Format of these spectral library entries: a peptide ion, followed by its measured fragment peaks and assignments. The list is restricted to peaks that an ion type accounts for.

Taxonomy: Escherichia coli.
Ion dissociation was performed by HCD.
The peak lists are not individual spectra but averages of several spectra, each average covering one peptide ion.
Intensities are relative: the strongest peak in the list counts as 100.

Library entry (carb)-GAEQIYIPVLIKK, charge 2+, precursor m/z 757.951
    [101.0713,13] Q immonium
    [102.0552,14] E immonium
    [129.1026,42] y1-H2O
    [136.0759,20] Y immonium
    [144.0770,10] a2
    [147.1129,14] y1
    [172.0719,55] b2
    [197.1287,17] int. PV
    [201.0872,24] int. AE
    [240.0979,27] int. EQ-H2O
    [258.1086,68] int. EQ
    [275.2079,30] y2
    [301.1147,97] b3
    [310.2128,45] int. IPV
    [329.1456,22] int. AEQ
    [388.2922,15] y3
    [423.2972,34] int. IPVL
    [429.1732,63] b4
    [473.2758,10] int. YIPV
    [501.3761,15] y4
    [542.2579,49] b5
    [551.3923,13] int. PVLIK
    [697.4977,100] y6
    [810.5819,31] y7
    [973.6459,87] y8
    [1086.7274,34] y9
    [1214.7860,10] y10
Conf.: 99%